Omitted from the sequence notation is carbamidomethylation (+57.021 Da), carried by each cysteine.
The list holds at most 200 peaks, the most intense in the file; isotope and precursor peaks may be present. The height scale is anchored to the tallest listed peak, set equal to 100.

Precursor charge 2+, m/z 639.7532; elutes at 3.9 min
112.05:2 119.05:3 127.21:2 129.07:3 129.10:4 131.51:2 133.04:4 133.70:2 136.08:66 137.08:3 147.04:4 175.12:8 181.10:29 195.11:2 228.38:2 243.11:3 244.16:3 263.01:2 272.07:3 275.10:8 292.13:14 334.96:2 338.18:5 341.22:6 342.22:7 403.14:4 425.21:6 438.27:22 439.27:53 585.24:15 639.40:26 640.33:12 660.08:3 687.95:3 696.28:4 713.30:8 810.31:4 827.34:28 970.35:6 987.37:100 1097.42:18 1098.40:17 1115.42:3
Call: YQCNQCSYR 99%
Mods: only the fixed ones
Error: +0.1 ppm
Matched intensity: 62%
Bonds covered: 8 of 8
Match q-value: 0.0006
Order taken from the database: none
Assigned peaks: 175.12: y1; 338.18: y2; 425.21: y3; 585.24: y4; 713.30: y5; 827.34: y6; 987.37: y7; 1115.42: y8; 292.13: b2; 696.28: y5-NH3; 810.31: y6-NH3; 970.35: y7-NH3; 1097.42: y8-H2O; 1098.40: y8-NH3; 275.10: b2-NH3; 243.11: int. NQ; 403.14: int. QCN; 133.04: Imm-C(cam); 136.08: Imm-Y; 137.08: Imm-Y+i

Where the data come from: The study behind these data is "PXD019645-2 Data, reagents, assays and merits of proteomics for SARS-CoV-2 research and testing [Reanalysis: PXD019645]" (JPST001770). For digestion, trypsin was used. Instrument used: Orbitrap Fusion Lumos.